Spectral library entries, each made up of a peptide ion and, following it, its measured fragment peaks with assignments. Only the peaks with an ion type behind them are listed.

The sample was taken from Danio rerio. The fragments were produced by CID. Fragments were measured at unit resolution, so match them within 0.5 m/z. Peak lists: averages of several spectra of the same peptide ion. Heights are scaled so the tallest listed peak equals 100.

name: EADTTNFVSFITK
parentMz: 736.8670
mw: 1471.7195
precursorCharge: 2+
mz_array: [361.2,508.4,595.4,596.4,614.2,694.4,695.4,727.8,841.6,842.6,860.4,878.4,947.4,955.6,1056.6,1057.6]
intensity_array: [16,42,100,45,14,75,37,57,62,25,30,18,14,41,29,18]
label: ["y3","y4","y5","y5 M+1","b6-H2O","y6","y6 M+1","precursor-H2O²⁺","y7","y7 M+1","b8-H2O","b8","b9-H2O","y8","y9","y9 M+1"]
Conf.: 99%

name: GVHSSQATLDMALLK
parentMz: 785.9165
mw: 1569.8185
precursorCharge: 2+
mz_array: [276.2,444.4,450.2,468.2,575.4,578.4,596.4,667.4,690.4,708.0,750.4,757.6,768.4,777.0,803.4,881.6,904.6,975.6,978.6,996.6,1190.8,1277.8,1278.8]
intensity_array: [34,40,41,30,45,27,32,32,55,100,27,46,93,97,40,37,49,75,28,29,60,48,46]
label: ["b3-H2O","y4","b5-H2O","b5","y5","b6-H2O","b6","b7","y6","y13²⁺","b8-H2O","y14²⁺","b8","precursor-H2O²⁺","y7","b9","y8","y9","b10-H2O","b10","y11","y12","y12 M+1"]
Conf.: 99%

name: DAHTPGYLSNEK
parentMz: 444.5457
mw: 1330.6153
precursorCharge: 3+
mz_array: [371.6,390.2,428.0,438.6,477.2,579.2,580.2,590.2,591.2,742.2,743.2]
intensity_array: [32,9,68,59,100,9,4,46,11,28,13]
label: ["b7²⁺","y3","b8²⁺","precursor-H2O³⁺","y4","b6","b6 M+1","y5","y5 M+1","b7","b7 M+1"]
Conf.: 99%